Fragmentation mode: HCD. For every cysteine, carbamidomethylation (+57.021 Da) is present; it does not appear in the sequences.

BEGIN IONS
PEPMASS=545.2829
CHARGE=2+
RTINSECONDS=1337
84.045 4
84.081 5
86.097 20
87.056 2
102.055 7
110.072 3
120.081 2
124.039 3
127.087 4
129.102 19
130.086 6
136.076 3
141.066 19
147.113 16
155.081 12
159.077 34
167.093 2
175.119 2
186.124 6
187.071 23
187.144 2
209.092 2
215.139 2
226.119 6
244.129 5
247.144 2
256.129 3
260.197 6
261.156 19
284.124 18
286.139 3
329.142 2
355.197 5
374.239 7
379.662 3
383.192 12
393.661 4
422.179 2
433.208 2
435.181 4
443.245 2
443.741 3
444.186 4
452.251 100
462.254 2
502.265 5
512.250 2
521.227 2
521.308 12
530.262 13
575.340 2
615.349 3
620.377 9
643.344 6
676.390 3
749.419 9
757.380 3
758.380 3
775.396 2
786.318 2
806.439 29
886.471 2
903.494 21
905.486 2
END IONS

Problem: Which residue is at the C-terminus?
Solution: Residue: lysine (K).

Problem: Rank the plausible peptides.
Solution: GEPGEVFINK - 99%

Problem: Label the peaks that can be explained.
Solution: 147.113 = y1, 261.156 = y2, 374.239 = y3, 521.308 = y4, 620.377 = y5, 749.419 = y6, 806.439 = y7, 903.494 = y8, 452.251 = y8^2, 187.071 = b2, 284.124 = b3, 129.102 = y1-H2O, 130.086 = y1-NH3, 244.129 = y2-NH3, 886.471 = y8-NH3, 443.245 = y8-H2O^2, 443.741 = y8-NH3^2, 159.077 = a2, 256.129 = a3, 127.087 = internal-PG-CO, 155.081 = internal-PG, 247.144 = internal-VF, 286.139 = internal-GEV, 383.192 = internal-PGEV, 433.208 = internal-GEVF, 530.262 = internal-PGEVF, 643.344 = internal-PGEVFI, 84.045 = immonium E-H2O, 84.081 = immonium K-NH3, 86.097 = immonium L/I, 87.056 = immonium N, 102.055 = immonium E, 120.081 = immonium F

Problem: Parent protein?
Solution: Splicing factor, proline- and glutamine-rich (SFPQ, P23246), residues 321 to 330.